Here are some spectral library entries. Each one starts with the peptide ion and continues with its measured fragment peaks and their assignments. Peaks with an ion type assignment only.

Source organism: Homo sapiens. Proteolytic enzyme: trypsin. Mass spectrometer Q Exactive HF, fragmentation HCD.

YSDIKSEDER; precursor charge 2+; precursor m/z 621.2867
86.0971 120 imm L/I
102.0552 59 imm E
136.0758 411 imm Y
175.1189 276 y1
223.1077 164 a2
242.1858 45 internal IK
251.1024 98 b2
304.1613 999 y2
348.1195 196 b3-H2O
366.1302 544 b3
382.1827 125 y6^2+
419.1876 74 y3
438.7246 169 y7^2+
451.2185 156 a4
479.2112 64 b4
496.2389 118 y8^2+
539.7547 262 y9^2+
548.2310 56 y4
612.2789 113 precursor-H2O^2+
635.2632 649 y5
763.3577 597 y6
876.4415 180 y7
938.4122 199 b8
991.4675 137 y8
1078.4982 82 y9
Est. probability: 0.99